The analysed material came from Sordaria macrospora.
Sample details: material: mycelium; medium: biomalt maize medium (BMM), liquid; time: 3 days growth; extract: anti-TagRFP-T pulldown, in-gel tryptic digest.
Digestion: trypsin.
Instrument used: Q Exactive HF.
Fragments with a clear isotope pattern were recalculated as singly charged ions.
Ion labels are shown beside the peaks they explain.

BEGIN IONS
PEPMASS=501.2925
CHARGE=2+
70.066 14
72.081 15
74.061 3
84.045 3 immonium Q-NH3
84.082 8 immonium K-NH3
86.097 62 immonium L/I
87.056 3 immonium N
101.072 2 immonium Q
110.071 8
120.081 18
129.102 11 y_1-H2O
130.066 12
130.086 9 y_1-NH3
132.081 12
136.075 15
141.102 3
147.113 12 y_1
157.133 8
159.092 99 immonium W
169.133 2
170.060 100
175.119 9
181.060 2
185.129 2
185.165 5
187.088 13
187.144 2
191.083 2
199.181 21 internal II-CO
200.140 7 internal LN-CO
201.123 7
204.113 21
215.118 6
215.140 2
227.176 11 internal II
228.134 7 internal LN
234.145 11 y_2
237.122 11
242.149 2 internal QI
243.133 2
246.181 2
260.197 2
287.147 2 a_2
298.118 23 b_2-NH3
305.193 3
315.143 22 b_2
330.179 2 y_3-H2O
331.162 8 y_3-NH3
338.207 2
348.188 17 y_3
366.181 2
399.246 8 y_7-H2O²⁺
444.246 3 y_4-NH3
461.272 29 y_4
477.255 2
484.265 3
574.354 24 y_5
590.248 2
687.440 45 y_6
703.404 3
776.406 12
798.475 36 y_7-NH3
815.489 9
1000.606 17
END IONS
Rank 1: WQIILNSK - 99%
Calculated monoisotopic mass: 1000.5706 Da
Error: -0.1 ppm
Intensity explained: 58%
Backbone bonds with an ion: 6 of 7
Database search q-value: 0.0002
Protein match: alpha-galactosidase (SMACR_08771, A0A8S8ZFF5)
Species: Sordaria macrospora
Neutral mass: 1000.570 Da
Order taken from the database: W1-Q2